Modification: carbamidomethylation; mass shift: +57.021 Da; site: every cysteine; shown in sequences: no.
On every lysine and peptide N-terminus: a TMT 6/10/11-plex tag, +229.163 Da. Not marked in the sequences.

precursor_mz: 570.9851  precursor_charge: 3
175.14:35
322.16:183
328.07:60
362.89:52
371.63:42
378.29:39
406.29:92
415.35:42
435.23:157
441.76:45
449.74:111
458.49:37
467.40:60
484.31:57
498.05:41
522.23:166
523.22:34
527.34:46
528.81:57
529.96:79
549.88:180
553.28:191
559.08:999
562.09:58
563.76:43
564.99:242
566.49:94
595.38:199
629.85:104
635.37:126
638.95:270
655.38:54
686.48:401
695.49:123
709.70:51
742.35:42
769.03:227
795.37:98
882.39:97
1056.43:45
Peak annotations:
175.14	y(1)
322.16	y(2)
406.29	b(6)-H2O^2
415.35	b(6)^2
435.23	y(3)
441.76	y(7)^2
449.74	b(7)-H2O^2
522.23	y(4)
523.22	y(4) iso1
527.34	b(3)
528.81	y(9)^2
529.96	b(8)-H2O^2
564.99	precursor-H2O^3
595.38	b(9)^2
629.85	b(10)-H2O^2
635.37	y(5)
638.95	b(10)^2
655.38	b(4)
686.48	b(11)-H2O^2
695.49	b(11)^2
742.35	b(5)
769.03	b(12)^2
795.37	y(6)
882.39	y(7)
1056.43	y(9)
Rank 1: LALQSSSCLSLFR
Chance of being right: 99%
Alternative assignments: none found
Formula: C72[13C]4H128N19[15N]O22S; Theoretical neutral mass: 1709.9337 Da; Precursor error: -0.2 ppm; Share of listed intensity explained: 61%; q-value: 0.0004

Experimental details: The analysed material came from Homo sapiens. The proteins had been digested by trypsin. The fragmentation method was CID, and the measurements were made on Orbitrap Fusion. Fragment tolerance: 0.5 m/z.